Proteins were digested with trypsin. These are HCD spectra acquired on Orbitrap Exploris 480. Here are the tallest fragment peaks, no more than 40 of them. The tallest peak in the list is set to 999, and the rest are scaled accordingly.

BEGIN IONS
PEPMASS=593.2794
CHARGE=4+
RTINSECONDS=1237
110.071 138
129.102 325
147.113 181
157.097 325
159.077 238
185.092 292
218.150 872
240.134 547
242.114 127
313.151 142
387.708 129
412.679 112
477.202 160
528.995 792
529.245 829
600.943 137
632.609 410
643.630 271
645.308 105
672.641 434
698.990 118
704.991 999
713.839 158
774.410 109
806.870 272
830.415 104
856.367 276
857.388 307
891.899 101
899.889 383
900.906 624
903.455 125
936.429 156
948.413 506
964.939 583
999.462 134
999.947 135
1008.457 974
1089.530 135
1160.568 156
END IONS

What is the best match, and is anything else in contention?
ASVPSGASTGEHEAWELRDGDAK [0.99]

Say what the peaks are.
imm(H) 110.071; y1-H2O 129.102; y1 147.113; internal-PS-CO 157.097; b2 159.077; internal-PS 185.092; y2 218.150; b3-H2O 240.134; internal-PSG 242.114; internal-PSGA 313.151; y7²⁺ 387.708; y20⁴⁺ 528.995; y20⁴⁺ 13C 529.245; y16³⁺ 600.943; y18³⁺ 643.630; y11²⁺ 645.308; y19³⁺ 672.641; y20³⁺ 704.991; y12²⁺ 713.839; y7 774.410; y14²⁺ 806.870; y15²⁺ 857.388; y16-H2O²⁺ 891.899; y16²⁺ 900.906; y8 903.455; y17²⁺ 936.429; y18²⁺ 964.939; y19-NH3²⁺ 999.947; y19²⁺ 1008.457; y9 1089.530; y10 1160.568